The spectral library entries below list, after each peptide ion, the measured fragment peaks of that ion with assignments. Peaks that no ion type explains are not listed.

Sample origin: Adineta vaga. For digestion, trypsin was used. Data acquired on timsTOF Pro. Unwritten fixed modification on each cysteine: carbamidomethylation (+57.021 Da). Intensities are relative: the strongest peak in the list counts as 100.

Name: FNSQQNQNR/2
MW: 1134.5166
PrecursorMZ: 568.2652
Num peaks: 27
234.124 3 a2
243.108 4 int. QN
262.119 8 b2
289.159 7 y2
331.141 4 b3-H2O
349.153 3 b3
400.197 6 y3-NH3
417.221 10 y3
429.194 3 y7-NH3²⁺
437.709 7 y7²⁺
459.202 7 b4-H2O
460.182 6 b4-NH3
477.210 7 b4
486.216 4 y8-NH3²⁺
494.733 5 y8²⁺
514.235 3 y4-NH3
531.264 62 y4
559.261 11 precursor-H2O²⁺
559.757 20 precursor-NH3²⁺
642.297 13 y5-NH3
659.322 81 y5
770.359 10 y6-NH3
787.379 43 y6
856.398 6 y7-H2O
857.387 26 y7-NH3
874.414 100 y7
988.455 20 y8
Match probability: 0.99

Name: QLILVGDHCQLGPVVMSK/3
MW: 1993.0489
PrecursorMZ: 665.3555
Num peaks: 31
242.148 7 b2
310.114 11 int. GDH
337.226 5 b3-H2O
338.207 23 b3-NH3
355.237 7 b3
365.186 24 y3
450.307 5 b4-H2O
451.290 22 b4-NH3
464.255 14 y4
468.321 8 b4
470.147 5 int. GDHC
509.760 8 b9-H2O²⁺
510.257 8 b9-NH3²⁺
549.377 10 b5-H2O
550.363 11 b5-NH3
559.795 9 y10²⁺
628.317 13 y11²⁺
658.844 12 b12-H2O²⁺
659.353 100 precursor-H2O³⁺
685.831 9 y12²⁺
714.343 72 y13²⁺
717.397 35 y7
721.430 7 b7-H2O
754.876 5 y14-H2O²⁺
763.879 69 y14²⁺
820.419 67 y15²⁺
830.478 12 y8
831.486 12 y8 isotope
876.962 60 y16²⁺
933.501 22 y17²⁺
1118.566 7 y10
Match probability: 0.99

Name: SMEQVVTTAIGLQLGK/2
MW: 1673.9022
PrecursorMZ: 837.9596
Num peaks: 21
317.218 7 y3
348.123 20 b3
427.267 7 y4-H2O
428.256 14 y4-NH3
445.279 31 y4
458.170 5 b4-H2O
476.183 100 b4
558.363 15 y5
575.249 5 b5
615.383 89 y6
655.402 9 y13-H2O²⁺
728.468 47 y7
799.505 42 y8
828.957 5 precursor-H2O²⁺
858.404 7 b8-H2O
876.413 10 b8
883.528 10 y9-NH3
929.440 12 b9-H2O
930.448 14 b9-H2O isotope
947.453 13 b9
1199.739 32 y12
Match probability: 0.98